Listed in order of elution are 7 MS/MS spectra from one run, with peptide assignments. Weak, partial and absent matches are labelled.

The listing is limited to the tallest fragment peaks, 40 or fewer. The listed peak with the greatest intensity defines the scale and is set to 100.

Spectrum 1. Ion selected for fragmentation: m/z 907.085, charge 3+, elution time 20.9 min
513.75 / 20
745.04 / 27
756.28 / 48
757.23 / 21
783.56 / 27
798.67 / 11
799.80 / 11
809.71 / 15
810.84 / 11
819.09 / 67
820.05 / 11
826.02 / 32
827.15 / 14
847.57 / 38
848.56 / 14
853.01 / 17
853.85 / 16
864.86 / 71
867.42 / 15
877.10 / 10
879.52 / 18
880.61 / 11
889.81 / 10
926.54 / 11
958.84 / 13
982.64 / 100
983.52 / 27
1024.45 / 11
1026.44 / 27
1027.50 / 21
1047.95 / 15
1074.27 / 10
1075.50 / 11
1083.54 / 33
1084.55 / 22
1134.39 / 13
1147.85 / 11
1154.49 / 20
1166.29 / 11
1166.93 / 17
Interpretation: GAP[Oxidation]GDRGEP[Oxidation]GPP[Oxidation]GPAGFAGPP[Oxidation]GADGQP[Oxidation]GAK - 0.30
Interpreted peaks: 513.75 y11++, 756.28 b8, 757.23 b8 isotope, 783.56 b17++ or y18-H2O++, 819.09 b18++, 847.57 b19++, 864.86 y28+++, 982.64 y22++, 1026.44 y11, 1027.50 y11 isotope, 1074.27 b24++, 1075.50 y24++, 1083.54 y12, 1084.55 y12 isotope, 1154.49 y13, 1166.93 b26++

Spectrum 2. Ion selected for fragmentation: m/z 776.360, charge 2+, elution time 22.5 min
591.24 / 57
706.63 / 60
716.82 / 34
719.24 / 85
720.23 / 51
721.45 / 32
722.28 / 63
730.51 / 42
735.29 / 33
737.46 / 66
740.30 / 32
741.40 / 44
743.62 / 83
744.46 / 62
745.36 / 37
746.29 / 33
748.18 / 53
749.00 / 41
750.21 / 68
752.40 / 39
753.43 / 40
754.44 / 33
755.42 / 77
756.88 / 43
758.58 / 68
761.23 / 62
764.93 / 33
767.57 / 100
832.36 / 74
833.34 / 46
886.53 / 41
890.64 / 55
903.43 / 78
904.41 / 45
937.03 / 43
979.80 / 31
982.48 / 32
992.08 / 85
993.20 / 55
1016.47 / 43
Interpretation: C[Carbamidomethyl]SGTELALQQC[Carbamidomethyl]QR isolated at M+1 - 0.80
Interpreted peaks: 591.24 y4, 719.24 y5 or b7, 832.36 y6 or b8, 903.43 y7, 904.41 y7 isotope, 1016.47 y8

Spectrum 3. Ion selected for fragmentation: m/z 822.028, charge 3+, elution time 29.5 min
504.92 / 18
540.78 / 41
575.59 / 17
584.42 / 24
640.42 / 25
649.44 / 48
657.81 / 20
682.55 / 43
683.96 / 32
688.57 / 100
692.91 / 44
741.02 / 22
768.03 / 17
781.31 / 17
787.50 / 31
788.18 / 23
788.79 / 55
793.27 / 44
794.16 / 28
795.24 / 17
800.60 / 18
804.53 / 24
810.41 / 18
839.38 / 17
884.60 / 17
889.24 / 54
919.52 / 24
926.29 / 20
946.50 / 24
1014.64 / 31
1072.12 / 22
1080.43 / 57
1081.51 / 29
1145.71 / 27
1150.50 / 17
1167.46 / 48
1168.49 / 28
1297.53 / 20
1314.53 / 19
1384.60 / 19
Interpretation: HTGAGDQGGGQALM[Oxidation]SPGSC[Carbamidomethyl]LEDFR - 0.90
Order not shown by the fragments: H1-G9, G10-L13, P16-G17, C19-E21
Interpreted peaks: 540.78 y9++, 584.42 y10++, 640.42 b14-H2O++, 649.44 b14++, 657.81 y11++, 683.96 b15-H2O++, 692.91 b15++, 781.31 b9, 804.53 b18-H2O++, 810.41 a10, 839.38 y6, 884.60 b19-H2O++, 926.29 y7, 1014.64 b21++, 1072.12 b22++, 1080.43 y9, 1081.51 y9 isotope, 1145.71 b23++, 1150.50 b13, 1167.46 y10, 1168.49 y10 isotope, 1297.53 b14, 1314.53 y11, 1384.60 b15

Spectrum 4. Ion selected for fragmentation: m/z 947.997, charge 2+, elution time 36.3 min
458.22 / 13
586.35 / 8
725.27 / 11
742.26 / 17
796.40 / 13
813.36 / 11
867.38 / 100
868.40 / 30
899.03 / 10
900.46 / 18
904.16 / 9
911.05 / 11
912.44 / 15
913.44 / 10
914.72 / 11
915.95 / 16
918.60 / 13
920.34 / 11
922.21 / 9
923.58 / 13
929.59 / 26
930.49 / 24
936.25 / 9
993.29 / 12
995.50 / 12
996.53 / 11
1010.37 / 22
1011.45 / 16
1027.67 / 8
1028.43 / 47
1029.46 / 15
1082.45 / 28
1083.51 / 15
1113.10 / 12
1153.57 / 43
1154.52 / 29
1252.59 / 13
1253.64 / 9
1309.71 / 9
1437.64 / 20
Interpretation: GNNIMLVASQPALQGPER - 0.90
Order not shown by the fragments: G1-L6, P11-L13, G15-R18
Interpreted peaks: 458.22 y4, 586.35 y5, 725.27 b7-NH3, 742.26 b7, 796.40 b8-NH3 or y15-H2O++, 813.36 b8, 867.38 y8, 868.40 y8 isotope, 900.46 b9, 995.50 y9, 1010.37 b10-H2O, 1028.43 b10, 1029.46 b10 isotope, 1082.45 y10, 1083.51 y10 isotope, 1153.57 y11, 1154.52 y11 isotope, 1252.59 y12, 1253.64 y12 isotope, 1309.71 b13, 1437.64 b14

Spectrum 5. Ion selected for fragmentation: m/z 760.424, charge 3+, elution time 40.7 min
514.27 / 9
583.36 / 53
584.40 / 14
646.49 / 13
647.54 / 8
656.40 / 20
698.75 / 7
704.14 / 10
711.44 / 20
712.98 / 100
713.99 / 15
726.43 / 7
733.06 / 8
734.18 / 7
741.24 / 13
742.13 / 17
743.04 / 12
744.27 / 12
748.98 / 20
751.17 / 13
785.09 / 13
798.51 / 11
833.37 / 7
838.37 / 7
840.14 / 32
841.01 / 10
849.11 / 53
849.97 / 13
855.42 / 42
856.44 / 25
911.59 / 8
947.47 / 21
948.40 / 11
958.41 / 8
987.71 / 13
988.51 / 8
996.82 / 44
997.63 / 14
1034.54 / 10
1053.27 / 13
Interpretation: AIVDGHLQLSYNLGSQPVVLR - 0.90
Order not shown by the fragments: A1-L9, Y11-N12, P17-V19
Interpreted peaks: 583.36 y5, 584.40 y5 isotope, 656.40 b12++, 711.44 y6, 712.98 b13++, 741.24 b14++, 785.09 b15++, 798.51 y7, 838.37 y8-NH3, 840.14 b16-H2O++, 849.11 b16++, 855.42 y8, 856.44 y8 isotope, 947.47 b9, 948.40 b9 isotope, 987.71 b19-H2O++, 996.82 b19++, 1034.54 b10, 1053.27 b20++

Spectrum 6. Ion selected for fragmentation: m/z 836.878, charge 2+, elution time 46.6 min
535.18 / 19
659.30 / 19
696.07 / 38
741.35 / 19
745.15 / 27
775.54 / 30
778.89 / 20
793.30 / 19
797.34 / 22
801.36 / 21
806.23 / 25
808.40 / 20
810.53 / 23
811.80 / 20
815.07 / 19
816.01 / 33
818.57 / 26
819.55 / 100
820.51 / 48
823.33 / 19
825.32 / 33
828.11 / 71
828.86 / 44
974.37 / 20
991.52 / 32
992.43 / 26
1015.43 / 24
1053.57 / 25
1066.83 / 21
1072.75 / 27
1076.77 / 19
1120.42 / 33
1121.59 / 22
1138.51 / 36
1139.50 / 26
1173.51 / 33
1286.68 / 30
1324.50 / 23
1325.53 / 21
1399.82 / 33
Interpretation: ALTVAC[Carbamidomethyl]NNFFWENS - 0.70
Interpreted peaks: 535.18 y4, 828.11 prec-H2O++, 974.37 b9-NH3, 991.52 b9, 992.43 b9 isotope, 1120.42 b10-H2O, 1121.59 b10-H2O isotope, 1138.51 b10, 1139.50 b10 isotope, 1324.50 b11, 1325.53 b11 isotope

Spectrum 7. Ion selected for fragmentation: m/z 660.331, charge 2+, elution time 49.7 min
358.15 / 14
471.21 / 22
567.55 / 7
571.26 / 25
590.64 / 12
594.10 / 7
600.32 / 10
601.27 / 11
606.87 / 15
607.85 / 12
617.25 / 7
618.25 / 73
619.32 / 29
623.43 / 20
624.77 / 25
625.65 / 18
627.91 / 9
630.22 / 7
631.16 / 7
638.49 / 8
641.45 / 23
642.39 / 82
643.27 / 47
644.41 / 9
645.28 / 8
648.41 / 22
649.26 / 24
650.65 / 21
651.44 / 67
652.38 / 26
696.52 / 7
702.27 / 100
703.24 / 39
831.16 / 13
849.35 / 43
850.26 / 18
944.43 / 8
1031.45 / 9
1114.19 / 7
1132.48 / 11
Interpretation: DELLFPSWEAL - 0.45
Interpreted peaks: 358.15 b3, 471.21 b4, 600.32 b5-H2O, 618.25 b5, 619.32 b5 isotope, 651.44 prec-H2O++, 702.27 y6, 703.24 y6 isotope, 849.35 y7, 850.26 y7 isotope, 944.43 y8-H2O

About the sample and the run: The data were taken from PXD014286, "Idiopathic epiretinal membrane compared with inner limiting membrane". Sample organism: Homo sapiens. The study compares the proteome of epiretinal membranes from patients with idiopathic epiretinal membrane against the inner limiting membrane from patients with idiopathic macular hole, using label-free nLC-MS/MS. Membranes lysed in SDC/DTT/TEAB, filter-aided digestion with trypsin, SDC removed by ethyl acetate extraction; label-free nLC-MS/MS on Orbitrap Fusion with 50 cm C18 column, 60 min gradient, ion-trap CID MS2. Sample details: material: epiretinal membrane; clinical group: idiopathic epiretinal membrane. The proteins underwent trypsin digestion. Instrument: Orbitrap Fusion (fragmentation by CID). Low-resolution MS/MS; allow 0.5 m/z on fragment masses.